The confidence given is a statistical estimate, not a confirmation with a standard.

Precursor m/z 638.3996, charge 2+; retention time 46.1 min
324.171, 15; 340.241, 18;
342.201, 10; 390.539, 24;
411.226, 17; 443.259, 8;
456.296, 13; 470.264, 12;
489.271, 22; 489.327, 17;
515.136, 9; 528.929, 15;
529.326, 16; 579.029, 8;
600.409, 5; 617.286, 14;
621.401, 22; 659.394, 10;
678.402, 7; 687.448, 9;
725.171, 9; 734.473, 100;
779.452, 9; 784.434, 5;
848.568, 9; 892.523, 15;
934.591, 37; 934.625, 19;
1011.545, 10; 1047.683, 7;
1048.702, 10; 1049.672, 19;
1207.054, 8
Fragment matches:
621.401  y5
734.473  y6 +L
934.591  y8 +SL
1047.683  y9 +L
342.201  b3 +DLL
411.226  b4-H2O
Assignment: DLLSLLFLLTK
Assignment confidence: 90%
Modified residues: none | Chemical formula: C62H106N12O16 | Theoretical neutral mass: 1274.7850 Da | Precursor mass error: -0.3 ppm | Explained intensity: 37% | Backbone bonds with an ion: 4 of 10 | Organism: Caulobacter vibrioides | Stretches of unproven order: D1-L2, S4-L5, F7-K11

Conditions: organism=Caulobacter vibrioides NA1000. Conditions of this sample: strain: NA1000; material: whole cells. Proteins were cut into peptides with trypsin. The mass spectrometer used for acquisition was timsTOF Pro.